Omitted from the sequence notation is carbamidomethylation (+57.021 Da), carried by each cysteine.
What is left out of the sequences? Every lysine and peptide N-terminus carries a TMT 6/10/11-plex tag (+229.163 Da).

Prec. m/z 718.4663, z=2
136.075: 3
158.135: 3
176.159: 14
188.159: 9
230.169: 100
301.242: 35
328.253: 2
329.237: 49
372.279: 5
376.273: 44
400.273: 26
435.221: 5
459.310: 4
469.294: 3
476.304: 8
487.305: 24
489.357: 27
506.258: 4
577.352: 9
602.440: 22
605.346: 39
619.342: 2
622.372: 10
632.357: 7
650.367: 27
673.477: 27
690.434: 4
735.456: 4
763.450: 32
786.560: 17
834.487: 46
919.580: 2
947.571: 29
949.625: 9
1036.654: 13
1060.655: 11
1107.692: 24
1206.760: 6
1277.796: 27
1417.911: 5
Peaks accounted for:
Y immonium 136.08
whole tag 230.17
a1 301.24
b1 329.24
a2 372.28
y1 376.27
b2 400.27
internal ASYL 435.22
a3 459.31
b3-H2O 469.29
b3 487.31
y2 489.36
y3 602.44
a4 622.37
b4-H2O 632.36
b4 650.37
y4 673.48
a5 735.46
b5 763.45
y5 786.56
b6 834.49
a7 919.58
b7 947.57
y6 949.63
y7 1036.65
b8 1060.66
y8 1107.69
Rank 1: VASYLALLK (99%)
Modified residues: only the fixed ones; Elemental formula: C63[13C]8H120N12[15N]2O16; Calculated mass: 1434.9216 Da; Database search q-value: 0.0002; Source protein: Vitellogenin domain-containing protein (NEMVEDRAFT_v1g84136, A7RK90); Residues: 49-57; Species: Nematostella vectensis; Order taken from the database: none

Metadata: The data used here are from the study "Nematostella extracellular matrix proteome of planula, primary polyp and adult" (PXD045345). The origin of the sample is Nematostella vectensis. Recorded for this sample: material: decellularized mesoglea (extracellular matrix). Protease for the digest: trypsin. Instrument | Q Exactive.